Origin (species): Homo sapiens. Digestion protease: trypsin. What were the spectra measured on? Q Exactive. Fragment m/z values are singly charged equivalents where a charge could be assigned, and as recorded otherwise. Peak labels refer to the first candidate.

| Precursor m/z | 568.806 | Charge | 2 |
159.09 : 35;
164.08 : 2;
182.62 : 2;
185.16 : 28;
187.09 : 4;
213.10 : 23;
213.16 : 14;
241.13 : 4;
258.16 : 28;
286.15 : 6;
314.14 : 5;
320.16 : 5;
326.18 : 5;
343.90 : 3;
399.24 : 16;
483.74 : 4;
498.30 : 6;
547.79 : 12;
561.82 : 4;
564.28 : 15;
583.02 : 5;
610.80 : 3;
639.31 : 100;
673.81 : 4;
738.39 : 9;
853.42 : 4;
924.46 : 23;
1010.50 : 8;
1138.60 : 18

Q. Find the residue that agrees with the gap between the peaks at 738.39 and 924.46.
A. The spacing of 186.07 matches tryptophan (W), whose residue mass is 186.08.

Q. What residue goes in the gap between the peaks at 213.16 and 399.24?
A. gap=186.08; residue=tryptophan (W); residue mass=186.08

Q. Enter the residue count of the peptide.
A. 10 amino acid residues.

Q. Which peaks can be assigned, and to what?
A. imm. W (159.09) | a2 (185.16) | y2 (213.10) | b2 (213.16) | int(VW-CO) (258.16) | int(VW) (286.15) | int(PSE) (314.14) | y6++ (320.16) | y3 (326.18) | b3 (399.24) | int(PSELH) (564.28) | y6 (639.31) | y7 (738.39) | y8 (924.46)

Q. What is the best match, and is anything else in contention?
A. LVWVPSELHG 98%

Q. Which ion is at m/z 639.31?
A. The ion observed at m/z 639.31 is y6. It represents the last 6 residues (PSELHG), charge 1+.